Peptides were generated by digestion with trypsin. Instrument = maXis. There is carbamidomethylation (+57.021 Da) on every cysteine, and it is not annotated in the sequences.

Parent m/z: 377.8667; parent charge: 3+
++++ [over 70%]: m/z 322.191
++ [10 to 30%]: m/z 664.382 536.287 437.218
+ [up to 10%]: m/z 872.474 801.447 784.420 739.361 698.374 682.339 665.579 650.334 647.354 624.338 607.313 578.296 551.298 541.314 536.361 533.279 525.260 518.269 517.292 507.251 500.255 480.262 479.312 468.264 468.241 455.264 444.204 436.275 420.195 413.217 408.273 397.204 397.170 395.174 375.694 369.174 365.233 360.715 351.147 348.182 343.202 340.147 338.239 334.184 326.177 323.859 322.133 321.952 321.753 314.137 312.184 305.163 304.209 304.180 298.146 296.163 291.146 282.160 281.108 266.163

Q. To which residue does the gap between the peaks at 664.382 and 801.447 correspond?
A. The step is 137.065; histidine (H) has residue mass 137.059 and matches it.

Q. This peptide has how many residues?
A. Its length is 10 residues.

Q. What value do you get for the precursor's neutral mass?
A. 1130.578 Da = 3 × (m/z − 1.00728).

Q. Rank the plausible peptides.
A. AGMAHKVDFR
Assignment confidence: confident, 99%

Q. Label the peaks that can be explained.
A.
  322.191 y_2
  664.382 y_5
  536.287 y_4
  437.218 y_3
  480.262 internal HKVD
  305.163 y_2-NH3
  397.170 internal GMAH
  266.163 internal HK
  801.447 y_6
  343.202 internal KVD
  340.147 internal MAH
  365.233 internal HKV
  304.180 y_2-H2O
  518.269 y_4-H2O
  872.474 y_7
  420.195 y_3-NH3
  647.354 y_5-NH3
  578.296 b_6-H2O
  468.241 internal MAHK
  784.420 y_6-NH3

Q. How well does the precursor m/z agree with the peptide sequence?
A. The calculated m/z equals 377.8624; accordingly, the error equals +11.3 ppm.